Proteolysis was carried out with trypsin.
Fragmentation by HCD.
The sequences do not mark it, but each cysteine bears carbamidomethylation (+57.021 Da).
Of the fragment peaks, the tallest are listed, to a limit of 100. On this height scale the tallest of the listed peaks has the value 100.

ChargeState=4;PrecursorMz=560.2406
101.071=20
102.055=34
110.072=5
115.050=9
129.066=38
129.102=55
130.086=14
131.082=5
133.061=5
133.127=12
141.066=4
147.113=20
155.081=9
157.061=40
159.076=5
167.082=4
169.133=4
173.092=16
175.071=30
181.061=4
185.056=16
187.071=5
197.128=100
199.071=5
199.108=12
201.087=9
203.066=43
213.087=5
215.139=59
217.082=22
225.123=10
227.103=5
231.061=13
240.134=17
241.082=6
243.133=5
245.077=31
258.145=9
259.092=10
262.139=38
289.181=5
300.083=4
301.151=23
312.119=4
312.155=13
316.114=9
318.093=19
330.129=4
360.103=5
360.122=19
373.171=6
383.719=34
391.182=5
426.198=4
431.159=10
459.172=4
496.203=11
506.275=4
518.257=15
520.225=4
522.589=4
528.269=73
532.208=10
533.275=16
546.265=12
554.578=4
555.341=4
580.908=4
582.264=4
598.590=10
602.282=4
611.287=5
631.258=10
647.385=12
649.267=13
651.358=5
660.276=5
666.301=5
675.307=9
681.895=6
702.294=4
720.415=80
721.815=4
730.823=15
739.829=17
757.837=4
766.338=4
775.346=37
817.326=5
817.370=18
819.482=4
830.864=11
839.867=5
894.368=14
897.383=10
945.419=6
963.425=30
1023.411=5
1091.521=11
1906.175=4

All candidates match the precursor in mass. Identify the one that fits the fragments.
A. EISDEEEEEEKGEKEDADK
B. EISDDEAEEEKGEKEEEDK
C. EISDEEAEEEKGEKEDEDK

B fits best.

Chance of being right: 0.99
Peak annotations: 147.11 (y_1 +K); 262.14 (y_2 +D); 391.18 (y_3 +E); 520.23 (y_4 +E); 649.27 (y_5 +E); 963.43 (y_8 +GEK); 1091.52 (y_9 +K); 546.27 (y_9(2+)); 675.31 (y_11(2+) +EE); 739.83 (y_12(2+) +E); 775.35 (y_13(2+) +A); 839.87 (y_14(2+) +E); 897.38 (y_15(2+) +D); 598.59 (y_15(3+)); 243.13 (b_2 +EI); 129.10 (y_1-H2O); 130.09 (y_1-NH3); 373.17 (y_3-H2O); 631.26 (y_5-H2O); 945.42 (y_8-H2O); 666.30 (y_11-H2O(2+)); 730.82 (y_12-H2O(2+)); 766.34 (y_13-H2O(2+)); 830.86 (y_14-H2O(2+)); 225.12 (b_2-H2O); 312.16 (b_3-H2O); 102.06 (a_1); 215.14 (a_2); 300.08 (SDD-H2O internal); 312.12 (EAE-H2O internal); 316.11 (DEA internal); 318.09 (SDD internal); 330.13 (EAE internal); 360.10 (DDE internal); 459.17 (EAEE internal)